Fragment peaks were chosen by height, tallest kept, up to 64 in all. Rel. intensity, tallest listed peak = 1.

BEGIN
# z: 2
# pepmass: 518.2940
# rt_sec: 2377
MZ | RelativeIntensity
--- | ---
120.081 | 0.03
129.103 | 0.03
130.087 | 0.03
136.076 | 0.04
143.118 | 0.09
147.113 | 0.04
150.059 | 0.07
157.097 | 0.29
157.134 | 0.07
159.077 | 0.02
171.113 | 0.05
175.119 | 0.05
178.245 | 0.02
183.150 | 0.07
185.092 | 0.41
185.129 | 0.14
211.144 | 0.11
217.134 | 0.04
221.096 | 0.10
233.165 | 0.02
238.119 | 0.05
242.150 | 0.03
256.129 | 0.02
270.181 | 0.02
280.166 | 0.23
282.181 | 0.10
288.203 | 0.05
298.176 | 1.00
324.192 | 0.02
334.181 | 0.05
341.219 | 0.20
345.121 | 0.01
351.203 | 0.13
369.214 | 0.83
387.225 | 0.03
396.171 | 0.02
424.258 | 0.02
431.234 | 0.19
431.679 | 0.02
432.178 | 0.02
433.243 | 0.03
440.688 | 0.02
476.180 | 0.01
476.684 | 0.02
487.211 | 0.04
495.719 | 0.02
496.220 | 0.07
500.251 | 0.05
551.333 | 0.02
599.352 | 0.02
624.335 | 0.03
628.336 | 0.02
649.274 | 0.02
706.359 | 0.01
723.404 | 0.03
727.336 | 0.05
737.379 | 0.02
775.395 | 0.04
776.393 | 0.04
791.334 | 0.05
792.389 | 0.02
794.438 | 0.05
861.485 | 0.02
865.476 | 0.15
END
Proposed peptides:
* AVAAVVENLK with a sodium ion in place of a proton (+21.982 Da) (unlocalised) [0.40]
Measured neutral mass: 1034.573 Da
Assigned peaks: 129.103 -> y1-H2O, 130.087 -> y1-NH3, 143.118 -> a2, 147.113 -> y1, 171.113 -> b2, 242.150 -> b3, 433.243 -> y8++, 624.335 -> y5, 723.404 -> y6, 776.393 -> b8, 794.438 -> y7, 865.476 -> y8

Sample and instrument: The analysed material came from Moorella thermoacetica ATCC 39073. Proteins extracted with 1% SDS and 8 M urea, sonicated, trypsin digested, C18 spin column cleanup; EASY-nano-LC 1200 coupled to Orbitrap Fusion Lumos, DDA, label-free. Sample conditions: strain: ATCC 39073. Proteolytic enzyme: trypsin. Acquisition details: instrument Orbitrap Fusion Lumos, fragmentation HCD.